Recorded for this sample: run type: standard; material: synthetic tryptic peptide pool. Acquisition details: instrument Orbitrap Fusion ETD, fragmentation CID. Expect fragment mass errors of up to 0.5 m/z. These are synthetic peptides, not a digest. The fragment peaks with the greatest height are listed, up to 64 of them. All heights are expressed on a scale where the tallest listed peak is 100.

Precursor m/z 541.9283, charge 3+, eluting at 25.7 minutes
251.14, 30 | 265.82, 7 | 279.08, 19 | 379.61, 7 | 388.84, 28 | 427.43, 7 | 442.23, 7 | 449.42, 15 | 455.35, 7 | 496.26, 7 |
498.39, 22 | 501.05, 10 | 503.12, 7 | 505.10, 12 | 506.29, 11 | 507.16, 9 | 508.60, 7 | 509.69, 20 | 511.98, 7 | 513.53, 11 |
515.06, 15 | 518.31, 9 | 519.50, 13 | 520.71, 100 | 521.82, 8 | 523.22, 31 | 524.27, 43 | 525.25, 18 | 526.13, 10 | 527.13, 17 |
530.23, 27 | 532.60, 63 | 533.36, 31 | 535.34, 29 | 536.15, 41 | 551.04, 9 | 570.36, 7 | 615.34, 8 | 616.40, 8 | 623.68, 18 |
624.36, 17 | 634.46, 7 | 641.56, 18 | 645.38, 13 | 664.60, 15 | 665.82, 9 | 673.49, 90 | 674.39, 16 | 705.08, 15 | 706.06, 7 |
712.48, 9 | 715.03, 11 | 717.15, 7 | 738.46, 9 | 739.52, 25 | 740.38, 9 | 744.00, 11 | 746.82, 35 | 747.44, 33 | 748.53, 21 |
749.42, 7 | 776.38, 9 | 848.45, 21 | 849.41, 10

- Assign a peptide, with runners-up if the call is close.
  {"MFVKQVDMDHVM(+15.99)K": "98%"}

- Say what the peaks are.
  251.14 is a2+, 265.82 is y4++, 279.08 is b2+, 379.61 is y6-H2O++, 388.84 is y6++, 449.42 is y11+++, 530.23 is y4+, 536.15 is precursor-H2O+++, 616.40 is b10++ or b5-H2O+, 623.68 is y10++, 634.46 is b5+, 645.38 is y5+, 673.49 is y11++, 739.52 is b12++, 746.82 is y12++, 776.38 is y6+, 848.45 is b7+, 849.41 is b7+ M+1

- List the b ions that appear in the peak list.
  b2, b5, b7 and b12.